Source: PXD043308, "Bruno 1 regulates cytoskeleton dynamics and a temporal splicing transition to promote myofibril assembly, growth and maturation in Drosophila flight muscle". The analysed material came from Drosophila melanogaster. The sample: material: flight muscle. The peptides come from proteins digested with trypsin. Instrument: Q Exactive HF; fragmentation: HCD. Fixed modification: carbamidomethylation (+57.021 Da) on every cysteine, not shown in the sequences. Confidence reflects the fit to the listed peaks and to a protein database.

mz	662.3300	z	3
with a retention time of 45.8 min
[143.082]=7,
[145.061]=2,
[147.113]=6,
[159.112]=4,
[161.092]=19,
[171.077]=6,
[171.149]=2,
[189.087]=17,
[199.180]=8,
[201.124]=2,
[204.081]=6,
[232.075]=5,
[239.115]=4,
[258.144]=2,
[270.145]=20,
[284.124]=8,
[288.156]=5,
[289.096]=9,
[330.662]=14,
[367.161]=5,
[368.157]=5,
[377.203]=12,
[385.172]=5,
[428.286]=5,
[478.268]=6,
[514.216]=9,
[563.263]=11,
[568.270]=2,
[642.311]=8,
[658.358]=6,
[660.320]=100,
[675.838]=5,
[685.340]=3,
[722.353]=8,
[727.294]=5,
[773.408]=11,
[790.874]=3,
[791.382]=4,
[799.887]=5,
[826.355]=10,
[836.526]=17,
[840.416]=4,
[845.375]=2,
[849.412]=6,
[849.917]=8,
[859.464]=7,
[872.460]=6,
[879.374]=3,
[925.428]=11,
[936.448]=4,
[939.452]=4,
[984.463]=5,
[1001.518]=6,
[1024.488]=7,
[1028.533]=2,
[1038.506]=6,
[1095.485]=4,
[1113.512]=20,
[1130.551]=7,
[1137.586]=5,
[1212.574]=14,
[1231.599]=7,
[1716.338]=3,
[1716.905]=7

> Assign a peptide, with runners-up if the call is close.
TSVVTEHTEEVIPGETEK, probability 99%

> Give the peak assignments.
y1 at 147.11, a2 at 161.09, b2-H2O at 171.08, b2 at 189.09, int(VT) at 201.12, int(HT) at 239.12, y2-H2O at 258.14, b3-H2O at 270.15, int(PGE) at 284.12, b3 at 288.16, y6^2+ at 330.66, int(TEH) at 368.16, y3 at 377.20, int(PGET) at 385.17, int(PGETE) at 514.22, y5 at 563.26, y6-H2O at 642.31, y6 at 660.32, y12-H2O^2+ at 675.84, y7 at 773.41, y14-H2O^2+ at 790.87, y14-NH3^2+ at 791.38, y14^2+ at 799.89, y15-H2O^2+ at 840.42, y15^2+ at 849.41, y15^2+ isotope at 849.92, y8 at 872.46, b9 at 984.46, y9 at 1001.52, b10-H2O at 1095.49, b10 at 1113.51, y10 at 1130.55, b11 at 1212.57, y11 at 1231.60
Further peaks fit a co-eluting peptide: CAGVDVPM[+15.9949]PYAK, 2+, precursor 662.31. Ions: b2 at 232.08, b3 at 289.10, y4 at 478.27, y6 at 722.35, y8 at 936.45